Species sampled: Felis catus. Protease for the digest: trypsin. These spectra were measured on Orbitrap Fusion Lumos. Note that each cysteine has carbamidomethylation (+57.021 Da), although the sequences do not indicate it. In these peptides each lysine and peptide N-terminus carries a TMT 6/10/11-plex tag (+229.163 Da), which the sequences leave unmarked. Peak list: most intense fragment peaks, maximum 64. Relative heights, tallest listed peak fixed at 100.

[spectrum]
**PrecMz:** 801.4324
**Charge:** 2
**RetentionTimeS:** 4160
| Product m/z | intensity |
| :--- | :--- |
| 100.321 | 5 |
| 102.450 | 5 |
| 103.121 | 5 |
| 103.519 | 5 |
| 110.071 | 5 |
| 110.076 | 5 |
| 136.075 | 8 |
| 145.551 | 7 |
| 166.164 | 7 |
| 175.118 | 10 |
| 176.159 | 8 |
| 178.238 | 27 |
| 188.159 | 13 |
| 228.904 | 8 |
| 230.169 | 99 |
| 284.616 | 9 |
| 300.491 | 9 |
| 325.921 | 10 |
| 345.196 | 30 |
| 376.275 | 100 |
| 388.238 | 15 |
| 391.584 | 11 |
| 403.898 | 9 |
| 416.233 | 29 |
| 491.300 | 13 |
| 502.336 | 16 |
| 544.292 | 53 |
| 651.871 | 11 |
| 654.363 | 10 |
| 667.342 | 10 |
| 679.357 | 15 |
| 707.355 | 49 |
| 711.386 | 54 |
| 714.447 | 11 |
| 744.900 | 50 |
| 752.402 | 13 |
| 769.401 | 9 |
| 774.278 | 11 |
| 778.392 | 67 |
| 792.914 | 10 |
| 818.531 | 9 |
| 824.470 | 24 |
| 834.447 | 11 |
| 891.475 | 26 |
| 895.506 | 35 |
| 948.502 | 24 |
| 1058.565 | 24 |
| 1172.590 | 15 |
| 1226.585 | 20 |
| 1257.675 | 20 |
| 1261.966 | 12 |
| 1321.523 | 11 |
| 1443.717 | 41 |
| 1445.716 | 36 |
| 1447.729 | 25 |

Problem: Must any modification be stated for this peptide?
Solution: No, there is none to report.

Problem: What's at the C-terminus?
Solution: K (lysine).

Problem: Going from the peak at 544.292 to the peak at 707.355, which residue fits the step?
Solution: The match is tyrosine (Y): gap 163.063, residue mass 163.063.

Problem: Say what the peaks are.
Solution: 376.275 is y1 +K, 491.300 is y2 +D, 654.363 is y3 +Y, 711.386 is y4 +G, 824.470 is y5 +L, 895.506 is y6 +A, 1058.565 is y7 +Y, 1257.675 is y9 +AQ, 345.196 is b1 +D, 416.233 is b2 +A, 544.292 is b3 +Q, 707.355 is b4 +Y, 778.392 is b5 +A, 891.475 is b6 +L, 948.502 is b7 +G, 1226.585 is b9 +YD, 388.238 is a2, 679.357 is a4, 792.914 is prec-NH3(2+), 136.075 is imm Y, 230.169 is cleaved tag

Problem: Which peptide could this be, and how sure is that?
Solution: DAQYALGYDK
Certainty: 99%

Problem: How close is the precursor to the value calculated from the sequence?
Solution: Error 0.0 ppm vs. calculated m/z 801.4324.

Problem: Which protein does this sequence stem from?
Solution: Complement factor B (CFB, A0ABI7YSR0), residues 662 to 671.

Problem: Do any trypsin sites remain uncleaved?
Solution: No missed sites.